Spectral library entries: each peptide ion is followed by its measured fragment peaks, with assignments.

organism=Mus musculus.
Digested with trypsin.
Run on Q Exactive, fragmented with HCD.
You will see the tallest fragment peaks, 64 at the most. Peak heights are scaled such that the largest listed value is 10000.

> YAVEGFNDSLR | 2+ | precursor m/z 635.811
(92.327 668)
(92.332 889)
(107.009 646)
(116.071 681)
(120.081 1205) imm. F
(129.102 4370)
(136.076 9639) imm. Y
(143.119 945)
(147.113 1461)
(154.269 619)
(175.119 934) y1
(198.459 619)
(201.124 1440) int SL
(207.113 7363) a2
(229.118 1130) int VE
(230.114 727)
(235.108 10000) b2
(242.187 851)
(266.538 594)
(294.645 637)
(375.235 2627) y3
(604.303 1103) y5
(754.130 833)
(808.398 9062) y7
(825.404 781)
(937.437 7759) y8
(1036.498 3496) y9
(1213.511 914)
Certainty: very high

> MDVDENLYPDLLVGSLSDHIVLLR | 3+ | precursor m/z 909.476
(187.107 381) int DV-CO
(200.140 372) int NL-CO
(201.069 460)
(213.087 1798) int PD
(215.102 510) int DV
(219.081 461) a2
(228.134 593) int NL
(244.093 416) int EN
(245.077 1216) int DE
(247.075 4424) b2
(288.201 307) y2
(315.907 282)
(318.145 301) a3
(326.171 3875) int PDL
(330.134 311)
(339.162 285)
(344.143 388) int VDE
(346.142 607) b3
(357.177 375) int ENL
(359.120 1970) int DEN
(367.136 363)
(376.151 468) int YPD
(394.976 303)
(397.933 260)
(401.288 685) y3
(411.260 1487)
(439.256 2815) int PDLL
(458.191 398) int VDEN
(461.170 1625) b4
(461.236 295)
(472.205 1753) int DENL
(500.356 1418) y4
(510.334 520)
(538.324 1587) int PDLLV
(565.932 325)
(572.202 531) b5-H2O
(590.208 388) b5
(596.350 341) y11-H2O²⁺
(602.317 534)
(654.881 470) y12²⁺
(687.229 1232) b6-NH3
(701.386 464)
(704.263 374) b6
(750.495 2817) y6
(800.315 548) b7-NH3
(817.341 1526) b7
(865.519 564) y7
(874.011 6440) y16²⁺
(885.712 348)
(935.390 349)
(946.546 526) y17-H2O²⁺
(952.556 2876) y8
(955.539 3625) y17²⁺
(1065.640 1697) y9
(1069.087 486) y19²⁺
(1134.603 444)
(1152.671 1564) y10
(1192.676 460) y11-NH3
(1209.698 10000) y11
(1308.760 5845) y12
(1421.852 2793) y13
(1534.916 578) y14
(1582.413 409)
(1747.006 2529) y16
Certainty: very high